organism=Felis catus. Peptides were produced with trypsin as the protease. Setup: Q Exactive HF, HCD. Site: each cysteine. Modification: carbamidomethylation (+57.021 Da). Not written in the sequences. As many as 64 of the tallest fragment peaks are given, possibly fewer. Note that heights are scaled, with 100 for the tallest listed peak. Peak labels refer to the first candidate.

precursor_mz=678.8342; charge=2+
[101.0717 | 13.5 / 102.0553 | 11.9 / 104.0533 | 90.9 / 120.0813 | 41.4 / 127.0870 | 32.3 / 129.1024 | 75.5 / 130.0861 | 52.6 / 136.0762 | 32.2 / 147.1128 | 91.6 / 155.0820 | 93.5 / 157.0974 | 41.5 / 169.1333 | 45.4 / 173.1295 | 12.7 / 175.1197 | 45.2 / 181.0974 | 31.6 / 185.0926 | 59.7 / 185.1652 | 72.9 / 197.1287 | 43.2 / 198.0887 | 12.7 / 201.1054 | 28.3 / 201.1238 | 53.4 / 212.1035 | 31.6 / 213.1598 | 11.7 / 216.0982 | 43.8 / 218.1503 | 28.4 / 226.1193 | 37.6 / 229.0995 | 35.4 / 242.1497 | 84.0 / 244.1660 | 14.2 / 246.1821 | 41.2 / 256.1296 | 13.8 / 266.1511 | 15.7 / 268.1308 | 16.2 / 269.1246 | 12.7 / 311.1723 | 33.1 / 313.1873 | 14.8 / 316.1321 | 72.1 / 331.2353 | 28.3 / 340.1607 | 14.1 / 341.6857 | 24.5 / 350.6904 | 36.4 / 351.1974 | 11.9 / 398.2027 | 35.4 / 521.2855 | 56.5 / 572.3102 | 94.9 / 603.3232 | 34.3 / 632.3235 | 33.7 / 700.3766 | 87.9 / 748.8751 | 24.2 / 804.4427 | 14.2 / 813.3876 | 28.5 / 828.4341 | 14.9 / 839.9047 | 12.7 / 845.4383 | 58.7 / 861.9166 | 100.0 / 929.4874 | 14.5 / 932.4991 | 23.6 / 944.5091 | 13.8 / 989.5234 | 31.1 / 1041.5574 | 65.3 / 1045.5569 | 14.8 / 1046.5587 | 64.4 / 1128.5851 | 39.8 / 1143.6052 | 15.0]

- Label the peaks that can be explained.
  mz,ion
147.1128,y1
246.1821,y2
632.3235,y5
845.4383,y7
944.5091,y8
1041.5574,y9
521.2855,y9^2
1128.5851,y10
229.0995,b2
316.1321,b3
129.1024,y1-H2O
130.0861,y1-NH3
201.1054,a2
311.1723,int(PVN)
313.1873,int(VNV)
398.2027,int(SPVN)
101.0717,immonium Q
102.0553,immonium E
104.0533,immonium M

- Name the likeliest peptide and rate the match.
  MPSPVNVEQEVK
Confidence: probable, 90%

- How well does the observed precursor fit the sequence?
  Error -15.9 ppm vs. calculated m/z 678.8450.

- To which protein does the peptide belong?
  Small membrane A-kinase anchor protein (C2orf88, A0ABI7ZAN7), residues 38 to 49.

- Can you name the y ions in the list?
  y1, y2, y5, y7, y8, y9 and y10.

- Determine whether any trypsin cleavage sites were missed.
  Count: 0.